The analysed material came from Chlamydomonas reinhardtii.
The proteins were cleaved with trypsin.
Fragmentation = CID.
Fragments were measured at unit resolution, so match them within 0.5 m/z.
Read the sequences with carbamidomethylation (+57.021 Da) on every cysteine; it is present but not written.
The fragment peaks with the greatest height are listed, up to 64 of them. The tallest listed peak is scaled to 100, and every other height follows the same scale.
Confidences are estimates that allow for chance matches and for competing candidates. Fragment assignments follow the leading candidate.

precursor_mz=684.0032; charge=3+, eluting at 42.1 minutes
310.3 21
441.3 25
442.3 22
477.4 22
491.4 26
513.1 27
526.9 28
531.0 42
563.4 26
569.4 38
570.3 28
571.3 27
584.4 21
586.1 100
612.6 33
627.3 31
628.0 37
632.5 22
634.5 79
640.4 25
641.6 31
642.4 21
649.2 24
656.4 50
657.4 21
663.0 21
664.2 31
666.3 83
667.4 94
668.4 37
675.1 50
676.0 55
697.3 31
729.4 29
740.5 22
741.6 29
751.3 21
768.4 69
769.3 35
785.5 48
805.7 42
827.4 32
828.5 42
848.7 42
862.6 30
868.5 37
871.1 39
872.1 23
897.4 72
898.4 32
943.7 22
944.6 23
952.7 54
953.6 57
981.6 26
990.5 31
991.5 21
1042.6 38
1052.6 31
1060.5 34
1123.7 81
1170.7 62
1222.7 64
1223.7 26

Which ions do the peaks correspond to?
y7+ (897.4); y6+ (768.4); b17++ (952.7); b15++ (805.7); b16++ (871.1); y4+ (569.4); y6+ 13C (769.3); y8+ (1060.5); y9++ (612.6); y7+ 13C (898.4); b9+ (827.4); y5+ (697.3); b10+ (990.5); b14++ (741.6); y3+ (441.3); b17-H2O++ (943.7); b10+ 13C (991.5); y2+ (310.3); y6-NH3+ (751.3)

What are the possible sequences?
IKGTVAEGAYYEAQQMYK, 0.99